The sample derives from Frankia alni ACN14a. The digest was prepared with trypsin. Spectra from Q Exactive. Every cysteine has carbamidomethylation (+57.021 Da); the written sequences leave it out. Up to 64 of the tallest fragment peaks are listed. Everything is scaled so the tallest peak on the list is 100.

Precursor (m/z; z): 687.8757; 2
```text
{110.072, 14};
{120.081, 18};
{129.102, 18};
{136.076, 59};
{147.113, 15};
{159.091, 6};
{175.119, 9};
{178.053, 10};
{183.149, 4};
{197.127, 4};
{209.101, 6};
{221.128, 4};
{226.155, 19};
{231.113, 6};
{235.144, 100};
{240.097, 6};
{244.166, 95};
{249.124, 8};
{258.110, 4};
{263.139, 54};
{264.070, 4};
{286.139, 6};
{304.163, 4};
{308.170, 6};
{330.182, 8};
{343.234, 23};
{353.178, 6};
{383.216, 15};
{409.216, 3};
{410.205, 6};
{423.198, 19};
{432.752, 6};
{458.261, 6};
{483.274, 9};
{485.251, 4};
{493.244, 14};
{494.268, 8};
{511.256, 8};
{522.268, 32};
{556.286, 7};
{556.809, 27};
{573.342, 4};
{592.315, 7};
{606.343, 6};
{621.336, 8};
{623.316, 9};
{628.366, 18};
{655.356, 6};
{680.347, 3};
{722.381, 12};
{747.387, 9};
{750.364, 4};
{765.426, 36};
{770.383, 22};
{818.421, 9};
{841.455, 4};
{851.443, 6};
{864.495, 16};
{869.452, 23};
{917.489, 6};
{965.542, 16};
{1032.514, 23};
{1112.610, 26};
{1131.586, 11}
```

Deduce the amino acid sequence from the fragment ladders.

With m/z 687.8757 and charge 2+, the precursor has a neutral mass of 1373.737 Da.

For the y series, read from the C-terminus and start from water plus a proton (19.018):
y1 147.113: +128.095 = K
y2 244.166: +97.053 = P
y3 343.234: +99.068 = V
y4 458.261: +115.027 = D
y6 628.366: +170.105 = possibly A + V, or G + L/I (order not shown)
y7 765.426: +137.060 = H
y8 864.495: +99.069 = V
y9 965.542: +101.047 = T
y10 1112.610: +147.068 = F
Subtract the last y ion from the whole peptide (MH+): 262.13 = possibly V + Y (order not shown)

b ions in order from the N-terminus, measured from a proton (1.007):
b2 263.139: +262.132 = possibly V + Y (order not shown)
b3 410.205: +147.066 = F
b4 511.256: +101.051 = T
b6 747.387: +236.131 = possibly H + V (order not shown)
b7 818.421: +71.034 = A
b8 917.489: +99.068 = V
b9 1032.514: +115.025 = D
b10 1131.586: +99.072 = V
Mass difference, last b ion to MH+ minus H2O: 225.15 = possibly K + P (order not shown)

So far the sequence reads (262.132 Da)FTVHAVDVPK, with masses in place of the unread parts.

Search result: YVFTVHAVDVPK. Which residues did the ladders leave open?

Gap 262.132 -> YV (262.132)
Peptide mass: 1373.734 Da (calculated).

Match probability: 0.99
Peaks accounted for:
- 110.072: Imm-H
- 120.081: Imm-F
- 129.102: y1-H2O
- 136.076: Imm-Y
- 147.113: y1
- 197.127: internal VP
- 209.101: internal HA
- 221.128: internal FT-CO
- 226.155: y2-H2O
- 231.113: internal FT-H2O
- 235.144: a2
- 244.166: y2
- 249.124: internal FT
- 263.139: b2
- 286.139: internal AVD
- 308.170: internal VHA
- 343.234: y3
- 383.216: y7++
- 409.216: internal TVHA
- 410.205: b3
- 423.198: internal HAVD
- 432.752: y8++
- 458.261: y4
- 483.274: y9++
- 485.251: internal FTVH
- 493.244: b4-H2O
- 511.256: b4
- 556.809: y10++
- 592.315: b5-H2O
- 606.343: y11++
- 628.366: y6
- 747.387: b6
- 765.426: y7
- 818.421: b7
- 864.495: y8
- 917.489: b8
- 965.542: y9
- 1032.514: b9
- 1112.610: y10
- 1131.586: b10